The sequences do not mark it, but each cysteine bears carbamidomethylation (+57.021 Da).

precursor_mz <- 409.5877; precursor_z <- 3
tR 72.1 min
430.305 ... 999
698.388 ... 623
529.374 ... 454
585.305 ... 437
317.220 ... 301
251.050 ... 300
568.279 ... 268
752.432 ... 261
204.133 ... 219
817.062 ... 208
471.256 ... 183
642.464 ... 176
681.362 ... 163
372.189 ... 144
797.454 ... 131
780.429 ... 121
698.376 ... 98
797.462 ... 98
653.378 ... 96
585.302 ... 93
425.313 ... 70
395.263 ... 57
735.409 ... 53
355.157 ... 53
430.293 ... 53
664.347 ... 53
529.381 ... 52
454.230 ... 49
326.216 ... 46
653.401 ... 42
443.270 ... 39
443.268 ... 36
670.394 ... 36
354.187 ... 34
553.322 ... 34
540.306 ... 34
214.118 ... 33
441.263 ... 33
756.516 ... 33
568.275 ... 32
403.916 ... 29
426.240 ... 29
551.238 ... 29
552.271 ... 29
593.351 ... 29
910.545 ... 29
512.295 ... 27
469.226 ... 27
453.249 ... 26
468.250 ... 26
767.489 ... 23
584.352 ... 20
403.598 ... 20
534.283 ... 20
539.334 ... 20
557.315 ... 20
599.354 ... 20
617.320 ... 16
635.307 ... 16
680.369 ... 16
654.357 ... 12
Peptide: KENVNLVLLGK
Probability: 99%
Also possible: -
PTMs: none
Formula: C55H99N15O16
Calculated monoisotopic mass: 1225.7394 Da
Intensity explained: 58%
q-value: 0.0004
From protein: Electron transfer flavoprotein subunit beta (etfb.S, Q6PBB7)
Position in protein: 113-123
Species: Xenopus laevis
Observed mass: 1225.741 Da
Fragment assignments:
204.133 → y2
214.118 → internal NV
317.220 → y3
355.157 → b3-NH3
372.189 → b3
403.916 → parent-NH3^3
430.305 → y4
453.249 → b4-H2O
454.230 → b4-NH3
471.256 → b4
529.374 → y5
568.275 → b5-NH3
585.302 → b5
642.464 → y6
670.394 → a6
680.369 → b6-H2O
681.362 → b6-NH3
698.388 → b6
780.429 → b7-NH3
797.454 → b7
910.545 → b8

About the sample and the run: Species: Xenopus laevis. The study asks which chromatin-bound and nuclear proteins interact with Polo-like kinase 1 during unperturbed DNA replication in Xenopus egg extracts. Sperm nuclei replicated in extract for 15 or 60 minutes were cross-linked, their chromatin was sheared, and it was immunoprecipitated with anti-Plk1 or pre-immune control serum before shotgun proteomics. Enzymatic digestion was performed using trypsin. What were the spectra measured on? TripleTOF 4600.